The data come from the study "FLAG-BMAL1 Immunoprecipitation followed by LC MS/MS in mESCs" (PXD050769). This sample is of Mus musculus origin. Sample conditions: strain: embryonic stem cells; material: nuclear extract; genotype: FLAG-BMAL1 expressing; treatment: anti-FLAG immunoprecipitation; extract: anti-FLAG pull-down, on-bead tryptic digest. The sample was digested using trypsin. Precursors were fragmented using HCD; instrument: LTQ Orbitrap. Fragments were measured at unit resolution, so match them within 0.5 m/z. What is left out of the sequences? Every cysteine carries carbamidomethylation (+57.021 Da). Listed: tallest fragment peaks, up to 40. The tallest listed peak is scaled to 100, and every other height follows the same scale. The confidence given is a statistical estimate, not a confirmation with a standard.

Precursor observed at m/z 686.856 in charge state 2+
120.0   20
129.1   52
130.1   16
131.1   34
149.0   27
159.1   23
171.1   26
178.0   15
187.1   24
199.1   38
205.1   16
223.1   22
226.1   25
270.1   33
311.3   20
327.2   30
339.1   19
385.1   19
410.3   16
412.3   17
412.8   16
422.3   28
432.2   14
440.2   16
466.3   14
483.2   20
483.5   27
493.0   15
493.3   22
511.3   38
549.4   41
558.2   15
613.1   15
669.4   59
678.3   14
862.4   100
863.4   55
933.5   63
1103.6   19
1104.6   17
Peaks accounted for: y5 = 549.4, y8 +PTN(+0.98) = 862.4, y9 +A = 933.5, y11 +GL = 1103.6, b2 +TP = 199.1, b3 +A = 270.1, b4 +G = 327.2, b5 +L = 440.2, b6 +A = 511.3, b5-H2O = 422.3, b6-H2O = 493.3, a2 = 171.1, a5 = 412.3, y8 M+1 = 863.4
Likeliest peptide: TPAGLAPTN(+0.98)LSSSR
Match confidence: high, 90%
Modified residues: deamidation on N9; Formula: C57H97N17O22; Theoretical neutral mass: 1371.6994 Da; Bonds covered: 6 of 13; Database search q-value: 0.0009; Species: Mus musculus